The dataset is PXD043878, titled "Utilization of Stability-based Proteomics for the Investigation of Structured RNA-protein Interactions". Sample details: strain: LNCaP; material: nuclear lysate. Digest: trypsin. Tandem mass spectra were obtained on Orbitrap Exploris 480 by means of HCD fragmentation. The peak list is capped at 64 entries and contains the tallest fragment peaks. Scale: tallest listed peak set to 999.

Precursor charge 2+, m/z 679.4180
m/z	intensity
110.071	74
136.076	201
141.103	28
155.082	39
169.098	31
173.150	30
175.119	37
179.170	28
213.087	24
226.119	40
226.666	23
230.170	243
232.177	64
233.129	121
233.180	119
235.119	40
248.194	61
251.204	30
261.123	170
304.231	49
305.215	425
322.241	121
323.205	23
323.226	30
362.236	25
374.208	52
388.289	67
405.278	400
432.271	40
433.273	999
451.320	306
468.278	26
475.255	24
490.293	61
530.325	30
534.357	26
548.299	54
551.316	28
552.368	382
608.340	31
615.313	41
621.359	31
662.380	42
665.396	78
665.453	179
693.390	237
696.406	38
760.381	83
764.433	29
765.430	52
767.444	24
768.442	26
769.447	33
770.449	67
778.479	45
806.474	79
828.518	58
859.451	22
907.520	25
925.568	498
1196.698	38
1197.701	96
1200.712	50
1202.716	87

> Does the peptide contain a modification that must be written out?
Yes, modified as follows: a TMTpro tag on the N-terminus, oxidation on M4 and a TMTpro tag on K7.

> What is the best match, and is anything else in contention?
[TMTpro]-AGIM[Oxidation]LTK[TMTpro]
Certainty: 85%

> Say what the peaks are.
tag ion at 305.22, int(IM[Oxidation]L) at 374.21, a2+ at 405.28, b2+ at 433.27, y1+ at 451.32, int(IM[Oxidation]LT) at 475.26, y2-H2O+ at 534.36, y2+ at 552.37, a4+ at 665.40, y3+ at 665.45, b4+ at 693.39, a5+ at 778.48, b5+ at 806.47, b6+ at 907.52, y5+ at 925.57